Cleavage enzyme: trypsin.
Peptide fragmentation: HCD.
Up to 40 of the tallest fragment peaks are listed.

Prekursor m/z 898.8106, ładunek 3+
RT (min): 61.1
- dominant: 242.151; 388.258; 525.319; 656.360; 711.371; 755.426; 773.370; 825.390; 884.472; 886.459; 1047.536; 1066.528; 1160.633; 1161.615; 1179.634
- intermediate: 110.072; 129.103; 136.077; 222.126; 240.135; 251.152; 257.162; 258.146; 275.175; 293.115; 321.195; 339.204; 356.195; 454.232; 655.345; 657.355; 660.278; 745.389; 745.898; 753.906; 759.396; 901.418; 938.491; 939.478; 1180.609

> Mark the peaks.
275.175: y2+, 388.258: y3+, 525.319: y4+, 656.360: y5+, 755.426: y6+, 884.472: y7+, 1047.536: y8+, 1160.633: y9+, 240.135: b2+, 339.204: b3+, 454.232: b4+, 825.390: b7+, 938.491: b8+, 1066.528: b9+, 1179.634: b10+, 711.371: b12++, 129.103: y1-H2O+, 257.162: y2-H2O+, 258.146: y2-NH3+, 222.126: b2-H2O+, 321.195: b3-H2O+, 1161.615: b10-H2O+, 759.396: b13-NH3++, 242.151: internal LQ, 251.152: internal HL, 293.115: internal YE, 356.195: internal LQN, 110.072: Imm-H, 136.077: Imm-Y

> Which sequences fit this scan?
{"(pyro)-QKVDAYHLQLQNLLYEVMHLQK": "99%"}

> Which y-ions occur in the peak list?
y2, y3, y4, y5, y6, y7, y8 and y9.

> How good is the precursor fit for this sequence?
The calculated m/z comes out at 898.8073, for an error of +3.7 ppm.

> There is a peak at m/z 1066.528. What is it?
The ion b9+ accounts for m/z 1066.528: the first 9 residues (QKVDAYHLQ), charge 1+.

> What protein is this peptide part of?
THO complex subunit 5 (THOC5, Q13769), residues 121 to 142.